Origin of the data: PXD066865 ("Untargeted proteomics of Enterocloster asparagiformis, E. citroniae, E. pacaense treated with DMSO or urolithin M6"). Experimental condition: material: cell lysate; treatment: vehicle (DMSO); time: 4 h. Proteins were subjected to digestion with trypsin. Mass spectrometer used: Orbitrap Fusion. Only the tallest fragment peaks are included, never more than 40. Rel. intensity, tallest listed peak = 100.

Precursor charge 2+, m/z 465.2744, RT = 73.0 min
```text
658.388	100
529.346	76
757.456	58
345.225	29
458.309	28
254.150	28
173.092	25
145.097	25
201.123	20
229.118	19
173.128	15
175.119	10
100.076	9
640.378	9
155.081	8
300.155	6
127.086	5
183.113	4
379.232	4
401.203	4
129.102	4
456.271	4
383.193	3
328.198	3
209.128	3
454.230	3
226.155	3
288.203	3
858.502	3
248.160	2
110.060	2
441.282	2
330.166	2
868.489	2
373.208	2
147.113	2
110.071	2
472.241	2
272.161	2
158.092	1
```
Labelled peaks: 175.119 = y1 +R, 288.203 = y2 +L, 345.225 = y3 +G, 458.309 = y4 +L, 529.346 = y5 +A, 658.388 = y6 +E, 757.456 = y7 +V, 379.232 = y7 2+, 858.502 = y8 +T, 173.092 = b2 +AT, 272.161 = b3 +V, 401.203 = b4 +E, 472.241 = b5 +A, 158.092 = y1-NH3, 328.198 = y3-NH3, 441.282 = y4-NH3, 640.378 = y6-H2O, 155.081 = b2-H2O, 254.150 = b3-H2O, 383.193 = b4-H2O, 454.230 = b5-H2O, 145.097 = a2, 373.208 = a4, 456.271 = parent-H2O 2+, 173.128 = int(TV-CO), 183.113 = int(TV-H2O), 201.123 = int(TV), 229.118 = int(VE), 300.155 = int(VEA), 330.166 = int(TVE)
Candidate peptides:
#1 ATVEALGLR, 0.99
Molecular formula: C40H72N12O13; Explained intensity: 94%; Bonds covered: 8 of 8; Taxon: [Clostridium] asparagiforme; Precursor neutral mass: 928.534 Da; Residues whose order the peaks leave open: none